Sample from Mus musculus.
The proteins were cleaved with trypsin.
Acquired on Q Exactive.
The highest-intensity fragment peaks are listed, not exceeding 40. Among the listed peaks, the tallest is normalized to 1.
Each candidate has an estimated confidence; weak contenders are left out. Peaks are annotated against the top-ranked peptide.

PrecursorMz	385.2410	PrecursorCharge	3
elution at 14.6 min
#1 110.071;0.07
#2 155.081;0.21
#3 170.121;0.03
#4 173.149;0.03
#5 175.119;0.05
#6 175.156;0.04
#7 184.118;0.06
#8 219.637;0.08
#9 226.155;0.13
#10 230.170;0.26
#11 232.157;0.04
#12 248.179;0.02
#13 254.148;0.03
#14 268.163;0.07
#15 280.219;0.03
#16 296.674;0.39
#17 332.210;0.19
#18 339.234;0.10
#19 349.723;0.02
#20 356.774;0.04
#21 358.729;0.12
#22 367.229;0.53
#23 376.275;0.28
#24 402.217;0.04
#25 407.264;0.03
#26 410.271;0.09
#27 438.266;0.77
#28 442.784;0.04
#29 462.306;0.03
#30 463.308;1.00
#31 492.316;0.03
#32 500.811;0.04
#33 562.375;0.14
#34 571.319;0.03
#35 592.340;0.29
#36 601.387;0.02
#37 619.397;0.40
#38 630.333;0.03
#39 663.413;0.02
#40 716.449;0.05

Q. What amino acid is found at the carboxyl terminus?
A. The residue is lysine (K).

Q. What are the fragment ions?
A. 110.071 imm. H; 155.081 internal PG; 184.118 b1++; 219.637 b2++; 230.170 tag ion; 232.157 y2++; 254.148 internal PGV; 268.163 b3++; 296.674 b4++; 339.234 a1; 349.723 y5-H2O++; 358.729 y5++; 367.229 b1; 376.275 y1; 410.271 a2; 438.266 b2; 463.308 y2; 562.375 y3; 592.340 b4; 601.387 y4-H2O; 619.397 y4; 716.449 y5

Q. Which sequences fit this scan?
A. [TMT6plex]-HAPGVSK[TMT6plex]
Probability correct: 99%